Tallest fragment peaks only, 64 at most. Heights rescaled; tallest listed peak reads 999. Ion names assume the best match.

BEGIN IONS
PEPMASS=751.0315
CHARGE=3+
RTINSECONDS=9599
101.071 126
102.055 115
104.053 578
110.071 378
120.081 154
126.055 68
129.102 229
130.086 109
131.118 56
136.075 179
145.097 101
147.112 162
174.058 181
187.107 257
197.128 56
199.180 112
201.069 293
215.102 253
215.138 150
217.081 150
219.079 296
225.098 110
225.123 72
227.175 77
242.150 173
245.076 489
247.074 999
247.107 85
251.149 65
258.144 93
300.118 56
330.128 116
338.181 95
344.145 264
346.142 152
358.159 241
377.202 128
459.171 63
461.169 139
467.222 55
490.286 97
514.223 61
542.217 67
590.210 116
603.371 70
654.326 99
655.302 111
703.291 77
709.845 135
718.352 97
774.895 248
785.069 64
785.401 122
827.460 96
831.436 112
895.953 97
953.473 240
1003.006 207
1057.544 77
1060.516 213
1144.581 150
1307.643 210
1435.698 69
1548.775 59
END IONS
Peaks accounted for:
  247.074 b2
  104.053 M immonium
  245.076 internal DE
  110.071 H immonium
  219.079 a2
  344.145 internal VDE
  187.107 internal DV-CO
  215.102 internal DV
  774.895 y13^2+
  358.159 internal DEI
  953.473 y16^2+
  129.102 y1-H2O
  1060.516 y18^2+
  1307.643 y11
  1003.006 y17^2+
  136.075 Y immonium
  242.150 internal IQ
  147.112 y1
  346.142 b3
  217.081 internal ES
  1144.581 y10
  215.138 internal IT
  461.169 b4
  709.845 y12-NH3^2+
  377.202 y3
  101.071 Q immonium
  330.128 internal DVD
  590.210 b5
  102.055 E immonium
  199.180 internal II-CO
  831.436 y14^2+
  225.098 internal SH
  130.086 y1-NH3
  654.326 y11^2+
  490.286 y4
  718.352 y12^2+
  895.953 y15^2+
  827.460 y7
  338.181 internal SHL
  258.144 y2-H2O
  227.175 internal II
  1057.544 y9
  703.291 b6
  603.371 y5
  1435.698 y12
  251.149 internal HL
  459.171 internal DVDE
  1548.775 y13
  197.128 internal IT-H2O
  467.222 internal ESHL
Plausible peptides:
  MDVDEIIQYSTESHLITEK - high, 99%
Error: +0.0 ppm
Share of listed intensity explained: 86%
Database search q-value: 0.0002
Protein: Coatomer subunit delta (bma-copd-1, A0A0K0J4R9)
Neutral mass: 2250.073 Da

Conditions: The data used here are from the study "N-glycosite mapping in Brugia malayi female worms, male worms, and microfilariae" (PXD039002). The sample under study is from Brugia malayi. Conditions of this sample: material: whole worms; time: adult male; treatment: PNGase F deglycosylation in 18O water; extract: total tryptic peptides (no enrichment). Peptides were generated by digestion with trypsin. The data come from Q Exactive.